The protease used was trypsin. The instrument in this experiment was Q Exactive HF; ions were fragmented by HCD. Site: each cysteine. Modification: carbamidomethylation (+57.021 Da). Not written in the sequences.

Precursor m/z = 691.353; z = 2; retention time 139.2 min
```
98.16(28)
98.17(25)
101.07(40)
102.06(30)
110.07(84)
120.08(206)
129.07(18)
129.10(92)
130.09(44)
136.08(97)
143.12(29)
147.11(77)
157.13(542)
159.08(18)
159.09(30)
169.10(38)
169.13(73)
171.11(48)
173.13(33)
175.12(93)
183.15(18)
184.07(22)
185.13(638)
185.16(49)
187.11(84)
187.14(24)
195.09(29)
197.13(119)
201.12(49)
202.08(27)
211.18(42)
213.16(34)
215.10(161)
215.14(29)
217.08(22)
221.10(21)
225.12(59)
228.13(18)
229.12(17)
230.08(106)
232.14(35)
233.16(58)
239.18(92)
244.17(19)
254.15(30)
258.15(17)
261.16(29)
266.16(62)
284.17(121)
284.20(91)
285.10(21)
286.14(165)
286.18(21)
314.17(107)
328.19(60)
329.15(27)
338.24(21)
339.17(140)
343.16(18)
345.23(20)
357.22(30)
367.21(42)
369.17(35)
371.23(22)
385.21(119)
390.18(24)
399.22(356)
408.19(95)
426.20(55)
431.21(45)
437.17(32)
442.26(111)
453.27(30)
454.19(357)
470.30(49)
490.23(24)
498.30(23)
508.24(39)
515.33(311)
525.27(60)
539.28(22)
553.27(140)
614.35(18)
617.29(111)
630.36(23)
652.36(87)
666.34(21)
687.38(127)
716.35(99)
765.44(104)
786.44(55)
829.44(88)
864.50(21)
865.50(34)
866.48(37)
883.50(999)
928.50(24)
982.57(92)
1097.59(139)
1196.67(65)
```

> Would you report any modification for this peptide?
Yes, it has cyclisation to pyroglutamate on the N-terminus and oxidation on M9.

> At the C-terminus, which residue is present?
Lysine, K.

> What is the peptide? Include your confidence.
#1 [Gln->pyro-Glu]-QLNDVLVWM[Oxidation]HK | secure

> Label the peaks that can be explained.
{"immonium Q": 101.07, "immonium H": 110.07, "y1-H2O": 129.10, "y1-NH3": 130.09, "y1": 147.11, "immonium W": 159.09, "a2": 197.13, "b2": 225.12, "y2-H2O": 266.16, "y2": 284.17, "b3": 339.17, "y3-CH4SO": 367.21, "a4": 426.20, "y3": 431.21, "b4-NH3": 437.17, "b4": 454.19, "y4": 617.29, "y5-CH4SO": 652.36, "b6": 666.34, "y5": 716.35, "y6-CH4SO": 765.44, "y6": 829.44, "y7-CH4SO": 864.50, "y7": 928.50}

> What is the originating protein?
legumain (lgmn-1, G5EBF4, Caenorhabditis elegans), residues 178 to 188; the same sequence is also encoded elsewhere (other genes: 1).